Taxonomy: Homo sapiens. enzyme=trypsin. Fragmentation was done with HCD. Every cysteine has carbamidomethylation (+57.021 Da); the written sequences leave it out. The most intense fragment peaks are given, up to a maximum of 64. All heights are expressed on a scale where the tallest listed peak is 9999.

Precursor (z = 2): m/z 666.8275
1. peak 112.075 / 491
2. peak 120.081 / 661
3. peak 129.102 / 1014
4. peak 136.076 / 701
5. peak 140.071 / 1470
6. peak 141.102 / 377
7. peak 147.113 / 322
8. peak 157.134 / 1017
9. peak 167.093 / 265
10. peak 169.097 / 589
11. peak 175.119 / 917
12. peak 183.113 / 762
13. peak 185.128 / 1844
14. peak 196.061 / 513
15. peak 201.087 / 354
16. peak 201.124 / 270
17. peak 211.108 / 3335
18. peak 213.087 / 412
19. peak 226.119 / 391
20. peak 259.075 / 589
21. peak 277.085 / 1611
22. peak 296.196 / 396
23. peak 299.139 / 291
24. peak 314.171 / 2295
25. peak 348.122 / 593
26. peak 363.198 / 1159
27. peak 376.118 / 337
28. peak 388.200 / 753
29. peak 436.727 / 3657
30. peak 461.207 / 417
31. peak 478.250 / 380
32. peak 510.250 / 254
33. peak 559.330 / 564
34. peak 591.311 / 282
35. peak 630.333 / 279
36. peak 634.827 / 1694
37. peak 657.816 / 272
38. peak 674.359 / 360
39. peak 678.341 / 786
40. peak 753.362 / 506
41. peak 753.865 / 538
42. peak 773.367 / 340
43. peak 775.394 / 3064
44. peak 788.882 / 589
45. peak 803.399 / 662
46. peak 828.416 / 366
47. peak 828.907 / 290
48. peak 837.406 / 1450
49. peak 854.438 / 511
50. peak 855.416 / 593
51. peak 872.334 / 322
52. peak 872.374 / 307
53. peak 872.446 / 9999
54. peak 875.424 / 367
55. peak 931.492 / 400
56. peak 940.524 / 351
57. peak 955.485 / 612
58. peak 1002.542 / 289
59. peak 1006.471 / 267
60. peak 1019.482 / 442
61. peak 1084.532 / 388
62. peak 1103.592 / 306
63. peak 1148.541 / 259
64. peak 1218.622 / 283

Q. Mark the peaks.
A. a2+ = 157.134, y1+ = 175.119, SL-H2O internal = 183.113, b2+ = 185.128, AE internal = 201.087, SL internal = 201.124, EM(ox)-H2O internal = 259.075, EM(ox) internal = 277.085, b3+ = 314.171, AEM(ox) internal = 348.122, y3+ = 363.198, y7++ = 388.200, y8++ = 436.727, b4+ = 461.207, y5+ = 591.311, parent-CH4SO++ = 634.827, parent-H2O++ = 657.816, y6+ = 678.341, y7+ = 775.394, y8-H2O+ = 854.438, y8+ = 872.446, y9-CH4SO+ = 955.485, y9+ = 1019.482, y10-CH4SO+ = 1084.532

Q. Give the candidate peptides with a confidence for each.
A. LAEM(ox)PPSLDTSR (99%)

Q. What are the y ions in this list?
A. y1, y3, y5, y6, y7, y8 and y9.